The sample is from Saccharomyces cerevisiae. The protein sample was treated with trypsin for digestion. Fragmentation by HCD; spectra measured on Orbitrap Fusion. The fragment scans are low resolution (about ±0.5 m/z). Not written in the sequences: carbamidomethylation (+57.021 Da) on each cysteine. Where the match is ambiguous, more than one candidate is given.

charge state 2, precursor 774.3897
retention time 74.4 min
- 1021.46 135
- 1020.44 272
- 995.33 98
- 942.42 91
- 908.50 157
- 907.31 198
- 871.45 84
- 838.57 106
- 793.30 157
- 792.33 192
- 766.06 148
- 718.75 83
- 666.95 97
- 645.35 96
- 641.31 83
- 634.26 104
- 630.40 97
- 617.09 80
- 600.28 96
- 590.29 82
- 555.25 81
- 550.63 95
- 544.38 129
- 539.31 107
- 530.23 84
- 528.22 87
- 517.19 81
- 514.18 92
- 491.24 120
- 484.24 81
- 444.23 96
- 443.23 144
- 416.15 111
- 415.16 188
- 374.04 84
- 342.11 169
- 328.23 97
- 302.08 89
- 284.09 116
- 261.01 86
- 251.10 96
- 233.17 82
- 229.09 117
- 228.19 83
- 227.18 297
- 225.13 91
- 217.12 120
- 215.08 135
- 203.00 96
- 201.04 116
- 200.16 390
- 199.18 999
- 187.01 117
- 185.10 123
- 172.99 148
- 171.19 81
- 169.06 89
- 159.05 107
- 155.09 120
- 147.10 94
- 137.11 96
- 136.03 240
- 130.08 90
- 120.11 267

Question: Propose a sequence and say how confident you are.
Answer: LLDGELDFDDFLK(+8)
Chance of being right: 99%

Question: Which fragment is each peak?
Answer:
m/z 199.18: a2
m/z 227.18: b2
m/z 1020.44: y8
m/z 120.11: imm. F
m/z 907.31: y7
m/z 792.33: y6
m/z 415.16: y3
m/z 342.11: b3
m/z 1021.46: y8 iso1
m/z 155.09: y1
m/z 251.10: y2-NH3
m/z 645.35: y5
m/z 528.22: b5
m/z 530.23: y4
m/z 641.31: b6

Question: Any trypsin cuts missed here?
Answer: None.